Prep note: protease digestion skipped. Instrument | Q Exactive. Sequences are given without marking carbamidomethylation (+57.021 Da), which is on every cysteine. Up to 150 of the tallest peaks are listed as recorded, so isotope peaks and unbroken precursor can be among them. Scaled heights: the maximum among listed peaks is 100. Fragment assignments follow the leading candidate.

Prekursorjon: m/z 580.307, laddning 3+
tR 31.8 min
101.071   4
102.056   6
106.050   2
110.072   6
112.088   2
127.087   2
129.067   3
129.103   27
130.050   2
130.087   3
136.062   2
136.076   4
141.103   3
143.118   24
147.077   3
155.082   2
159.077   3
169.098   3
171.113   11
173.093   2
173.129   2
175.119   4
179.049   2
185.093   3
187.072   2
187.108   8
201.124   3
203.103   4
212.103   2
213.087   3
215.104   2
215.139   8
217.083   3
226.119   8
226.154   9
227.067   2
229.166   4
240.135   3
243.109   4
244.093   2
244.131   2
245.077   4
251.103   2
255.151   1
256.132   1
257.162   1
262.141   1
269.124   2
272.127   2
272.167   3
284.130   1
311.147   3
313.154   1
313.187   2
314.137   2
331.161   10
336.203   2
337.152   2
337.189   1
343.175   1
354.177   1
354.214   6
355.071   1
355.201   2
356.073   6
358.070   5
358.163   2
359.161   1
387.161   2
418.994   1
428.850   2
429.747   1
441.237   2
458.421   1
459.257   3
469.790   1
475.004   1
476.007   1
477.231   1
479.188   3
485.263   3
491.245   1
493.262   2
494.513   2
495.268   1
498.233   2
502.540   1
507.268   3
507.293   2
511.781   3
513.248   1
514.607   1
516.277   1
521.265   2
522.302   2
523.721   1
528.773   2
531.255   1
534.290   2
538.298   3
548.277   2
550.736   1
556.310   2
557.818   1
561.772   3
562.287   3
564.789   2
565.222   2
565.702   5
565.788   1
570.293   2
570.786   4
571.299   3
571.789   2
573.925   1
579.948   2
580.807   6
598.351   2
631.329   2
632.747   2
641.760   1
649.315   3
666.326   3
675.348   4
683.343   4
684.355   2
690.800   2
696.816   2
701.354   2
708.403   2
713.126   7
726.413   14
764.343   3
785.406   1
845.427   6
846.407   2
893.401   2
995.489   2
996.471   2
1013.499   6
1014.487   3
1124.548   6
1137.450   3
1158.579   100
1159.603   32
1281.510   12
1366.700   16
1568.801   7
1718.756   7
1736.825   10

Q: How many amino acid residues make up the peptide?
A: 17 residues.

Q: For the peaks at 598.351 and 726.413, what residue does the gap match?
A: The distance between the peaks is 128.062, which fits the residue mass of glutamine (Q), 128.059.

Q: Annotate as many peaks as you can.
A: 106.050 y1, 331.161 y3, 459.257 y4, 701.354 y6, 845.427 y8, 1013.499 y10, 1366.700 y13, 1568.801 y15, 171.113 b2, 598.351 b6, 726.413 b7, 217.083 y2-NH3, 313.154 y3-H2O, 314.137 y3-NH3, 441.237 y4-H2O, 570.293 y5-NH3, 683.343 y6-H2O, 995.489 y10-H2O, 996.471 y10-NH3, 1124.548 y11-NH3, 562.287 y11-H2O 2+, 675.348 y13-NH3 2+, 355.201 b4-H2O, 708.403 b7-H2O, 143.118 a2, 226.119 int(PAG), 354.177 int(QPAG), 354.214 int(PKQ), 387.161 int(GSNQ), 522.302 int(PKQPA), 101.071 Imm-Q

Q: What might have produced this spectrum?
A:
1) AVTTPKQPAGSNQKPQS (0.99)

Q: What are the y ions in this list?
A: y1, y3, y4, y6, y8, y10, y13 and y15.

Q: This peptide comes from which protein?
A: Nucleolar and coiled-body phosphoprotein 1 (Nolc1, E9Q5C9), residues 408 to 424.

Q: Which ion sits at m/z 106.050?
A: Peak m/z 106.050 -> y1: the last residue (S), charge 1+.

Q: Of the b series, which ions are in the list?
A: b2, b6 and b7.